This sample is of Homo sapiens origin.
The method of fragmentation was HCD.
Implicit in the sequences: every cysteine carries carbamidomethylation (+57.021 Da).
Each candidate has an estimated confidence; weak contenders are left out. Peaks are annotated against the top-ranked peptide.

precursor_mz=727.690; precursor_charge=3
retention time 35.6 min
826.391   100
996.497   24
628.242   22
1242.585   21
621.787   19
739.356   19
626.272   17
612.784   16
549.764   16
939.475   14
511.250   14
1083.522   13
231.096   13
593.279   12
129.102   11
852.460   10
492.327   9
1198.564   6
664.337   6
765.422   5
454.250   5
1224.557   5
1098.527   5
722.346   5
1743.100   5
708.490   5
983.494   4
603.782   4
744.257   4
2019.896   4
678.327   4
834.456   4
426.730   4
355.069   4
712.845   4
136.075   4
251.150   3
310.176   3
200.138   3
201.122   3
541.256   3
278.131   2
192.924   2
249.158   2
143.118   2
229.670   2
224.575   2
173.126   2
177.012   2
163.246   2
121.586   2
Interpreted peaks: 310.176 y2+ +YK, 511.250 y4+ +NS, 626.272 y5+ +D, 739.356 y6+ +L, 826.391 y7+ +S, 939.475 y8+ +I, 996.497 y9+ +G, 1083.522 y10+ +S, 1198.564 y11+ +D, 492.327 b4+, 765.422 b7+ +GSE, 852.460 b8+ +S, 426.730 b8++, 983.494 b9+ +M, 1098.527 b10+ +D, 549.764 b10++, 593.279 b11++ +S, 1242.585 b12+ +G, 621.787 b12++, 678.327 b13++ +I, 129.102 y1-H2O+, 722.346 y6-NH3+, 834.456 b8-H2O+, 541.256 b10-NH3++, 1224.557 b12-H2O+, 612.784 b12-H2O++, 712.845 b14-H2O++, 173.126 int IS-CO, 201.122 int IS, 251.150 int IH, 136.075 imm. Y
Peptide call: KIIHGSESMDSGISLDNSYK, secure
Modified residues: none; Formula: C92H149N25O34S; Theoretical neutral mass: 2180.0419 Da; Cleavages seen: 12 of 19; Protein: Caspase-3 (CASP3, P42574); Protein positions: 19-38; Species: Homo sapiens; Observed mass: 2180.048 Da